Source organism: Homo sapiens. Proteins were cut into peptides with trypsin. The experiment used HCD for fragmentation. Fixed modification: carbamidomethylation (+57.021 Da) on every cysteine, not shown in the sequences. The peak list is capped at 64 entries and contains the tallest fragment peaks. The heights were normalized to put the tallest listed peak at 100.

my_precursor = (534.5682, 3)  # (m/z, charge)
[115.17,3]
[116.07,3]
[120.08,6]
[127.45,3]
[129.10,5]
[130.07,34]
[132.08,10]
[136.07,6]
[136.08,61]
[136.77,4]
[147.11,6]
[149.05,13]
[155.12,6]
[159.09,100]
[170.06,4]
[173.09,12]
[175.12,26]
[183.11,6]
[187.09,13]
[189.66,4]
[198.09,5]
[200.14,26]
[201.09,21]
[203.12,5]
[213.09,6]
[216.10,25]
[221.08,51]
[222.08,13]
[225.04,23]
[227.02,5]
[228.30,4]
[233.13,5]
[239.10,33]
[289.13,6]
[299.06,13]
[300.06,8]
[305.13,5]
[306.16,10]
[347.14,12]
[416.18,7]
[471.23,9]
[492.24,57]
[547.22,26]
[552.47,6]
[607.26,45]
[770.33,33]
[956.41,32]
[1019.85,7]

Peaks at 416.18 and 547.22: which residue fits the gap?
Taking the difference yields 131.04, in agreement with methionine (M), residue mass 131.04.

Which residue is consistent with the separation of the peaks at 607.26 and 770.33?
Observed 163.07, residue mass 163.06, matched to tyrosine (Y).

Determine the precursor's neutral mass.
1600.683 Da, from (m/z − 1.00728) × 3.

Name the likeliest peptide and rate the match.
AETNMVWYDWMR
Reliability: very strong

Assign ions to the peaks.
175.12: y1
306.16: y2
492.24: y3
607.26: y4
770.33: y5
956.41: y6
201.09: b2
416.18: b4
547.22: b5
289.13: y2-NH3
173.09: a2
198.09: internal-TN-H2O
216.10: internal-TN
347.14: internal-TNM
136.08: immonium Y
159.09: immonium W

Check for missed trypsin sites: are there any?
No.

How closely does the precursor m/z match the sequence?
Compared with the calculated m/z (534.5674), the error amounts to +1.6 ppm.

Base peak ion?
m/z: 159.09 | Ion: immonium W | Description: the immonium ion of tryptophan

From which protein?
Xaa-Pro aminopeptidase 3 (XPNPEP3, Q9NQH7), residues 197 to 208.